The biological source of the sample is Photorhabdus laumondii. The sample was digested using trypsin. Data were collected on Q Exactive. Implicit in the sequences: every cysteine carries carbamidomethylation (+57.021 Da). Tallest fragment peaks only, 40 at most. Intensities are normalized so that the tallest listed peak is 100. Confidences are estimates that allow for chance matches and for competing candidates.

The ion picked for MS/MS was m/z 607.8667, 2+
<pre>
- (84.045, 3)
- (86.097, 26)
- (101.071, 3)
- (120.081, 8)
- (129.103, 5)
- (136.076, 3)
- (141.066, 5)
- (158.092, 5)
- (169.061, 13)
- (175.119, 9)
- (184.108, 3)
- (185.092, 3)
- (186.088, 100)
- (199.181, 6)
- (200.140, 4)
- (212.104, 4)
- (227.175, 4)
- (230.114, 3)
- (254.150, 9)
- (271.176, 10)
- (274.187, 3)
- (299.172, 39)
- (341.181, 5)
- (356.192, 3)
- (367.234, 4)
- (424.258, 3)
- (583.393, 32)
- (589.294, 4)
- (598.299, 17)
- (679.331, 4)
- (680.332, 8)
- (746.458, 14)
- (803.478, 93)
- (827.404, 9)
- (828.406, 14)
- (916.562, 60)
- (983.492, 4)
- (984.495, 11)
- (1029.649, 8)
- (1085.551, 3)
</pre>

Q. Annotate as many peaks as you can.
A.
mz,ion
175.119,y1
274.187,y2
583.393,y5
746.458,y6
803.478,y7
916.562,y8
1029.649,y9
186.088,b2
299.172,b3
169.061,b2-NH3
158.092,a2
271.176,a3
199.181,IL-CO internal
227.175,IL internal
86.097,imm L/I
136.076,imm Y

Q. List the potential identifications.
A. ANILGYPLVVR
Confidence: very high, 99%
Alternatives: none close

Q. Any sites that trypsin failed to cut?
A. No, none.

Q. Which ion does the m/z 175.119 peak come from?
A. m/z 175.119 corresponds to y1, i.e. the last residue (R), charge 1+.

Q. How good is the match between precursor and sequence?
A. The expected m/z is 607.8664, making the error +0.5 ppm.

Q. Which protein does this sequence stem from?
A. Carbamoyl phosphate synthase large chain (carB, A0A6L9JNM4), residues 705 to 715.